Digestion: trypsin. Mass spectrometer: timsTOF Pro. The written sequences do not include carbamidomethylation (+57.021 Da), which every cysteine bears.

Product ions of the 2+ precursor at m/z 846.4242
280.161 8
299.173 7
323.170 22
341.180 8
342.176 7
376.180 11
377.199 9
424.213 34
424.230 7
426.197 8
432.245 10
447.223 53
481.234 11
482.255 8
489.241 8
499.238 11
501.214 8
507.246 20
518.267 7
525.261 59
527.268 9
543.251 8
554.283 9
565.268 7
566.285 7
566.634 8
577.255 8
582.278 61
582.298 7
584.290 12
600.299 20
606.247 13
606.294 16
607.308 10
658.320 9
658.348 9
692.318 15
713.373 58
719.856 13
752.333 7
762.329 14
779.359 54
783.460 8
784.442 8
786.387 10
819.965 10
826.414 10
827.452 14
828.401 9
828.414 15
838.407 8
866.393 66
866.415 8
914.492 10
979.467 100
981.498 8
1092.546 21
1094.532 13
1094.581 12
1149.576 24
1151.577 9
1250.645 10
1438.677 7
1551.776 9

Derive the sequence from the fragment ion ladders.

For the precursor at m/z 846.4242 in charge state 2+, the neutral mass is 1690.834 Da.

y ladder as read from the C-terminus, with water plus a proton (19.018) as the base:
y ion 447.223: +428.205 = an unassigned stretch
y ion 518.267: +71.044 = A
y ion 692.318: +174.051 = perhaps S + S
y ion 779.359: +87.041 = S
y ion 866.393: +87.034 = S
y ion 979.467: +113.074 = L/I
y ion 1092.546: +113.079 = L/I
y ion 1149.576: +57.030 = G
y ion 1551.776: +402.200 = an unassigned stretch
Beyond the last y ion, up to the whole peptide (MH+): 140.07 = P with the terminal +43.01

Starting from a proton (1.007), the b series reads from the N-terminus:
b ion 341.180: +340.173 = an unassigned stretch
b ion 600.299: +259.119 = a mass that would fit C(+57.02) + V, or K + M, or M + Q
b ion 713.373: +113.074 = L/I

Given the precursor mass, the b ion at 341.180 and the y ion at 1551.776 break bonds that are 200.11 apart: a mass that would fit L/I + S, or T + V
Given the precursor mass, the b ion at 341.180 and the y ion at 1149.576 break bonds that are 202.09 apart: a mass that would fit A + M, or T + T

Putting the steps together: (carb)-P[200.11][202.09]GLLSS[174.051]A[428.205]. This is not a full sequence. Any L could be I.

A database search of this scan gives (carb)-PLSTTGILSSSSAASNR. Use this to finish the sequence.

The gap of 200.11 is LS, calculated 200.116.
The gap of 202.09 is TT, calculated 202.095.
The gap of 174.051 is SS, calculated 174.064.
The gap of 428.205 is ASNR, calculated 428.213.
Calculated mass 1690.849 Da; observed 1690.834 Da.

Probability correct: 90%
Fragment assignments: b3-18 = 323.170 | b3 = 341.180 | b4-18 = 424.213 | y4 = 447.223 | y10-18^2+ = 481.234 | y5 = 518.267 | b5-18 = 525.261 | y12-18^2+ = 566.285 | b6-18 = 582.298 | b6 = 600.299 | y7 = 692.318 | b7 = 713.373 | y15^2+ = 719.856 | y8-17 = 762.329 | y8 = 779.359 | y9 = 866.393 | y10 = 979.467 | y11 = 1092.546 | y12 = 1149.576 | y13 = 1250.645 | y15 = 1438.677 | y16 = 1551.776